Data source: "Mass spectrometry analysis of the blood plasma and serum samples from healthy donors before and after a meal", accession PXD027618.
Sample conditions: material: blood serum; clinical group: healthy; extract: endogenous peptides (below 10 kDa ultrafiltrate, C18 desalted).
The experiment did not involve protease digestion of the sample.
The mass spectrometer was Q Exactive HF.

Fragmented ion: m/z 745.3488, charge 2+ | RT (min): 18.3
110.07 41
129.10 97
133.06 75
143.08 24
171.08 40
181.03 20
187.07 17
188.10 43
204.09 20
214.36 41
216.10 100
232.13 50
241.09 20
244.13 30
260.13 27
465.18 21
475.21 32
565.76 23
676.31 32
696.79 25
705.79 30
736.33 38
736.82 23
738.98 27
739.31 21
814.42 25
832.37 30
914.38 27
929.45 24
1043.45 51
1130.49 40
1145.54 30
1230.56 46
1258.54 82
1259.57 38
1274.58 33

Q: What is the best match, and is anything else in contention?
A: NTEEAIRDNSQVN
Reliability: 0.99

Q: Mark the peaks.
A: [(216.10, "b_2"), (1258.54, "b_11"), (133.06, "y_1"), (1043.45, "b_9"), (232.13, "y_2"), (1230.56, "a_11"), (188.10, "a_2"), (1130.49, "b_10"), (736.33, "p-H2O²⁺"), (1274.58, "y_11"), (676.31, "y_6"), (1145.54, "y_10"), (832.37, "y_7"), (814.42, "b_7"), (929.45, "b_8"), (565.76, "b_10²⁺"), (736.82, "p-NH3²⁺")]

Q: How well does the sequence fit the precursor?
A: The calculated m/z is 745.3475, so the error is +1.7 ppm.

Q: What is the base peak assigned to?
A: It is b_2 at m/z 216.10: the first 2 residues (NT), charge 1+.

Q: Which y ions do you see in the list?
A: y1, y2, y6, y7, y10 and y11.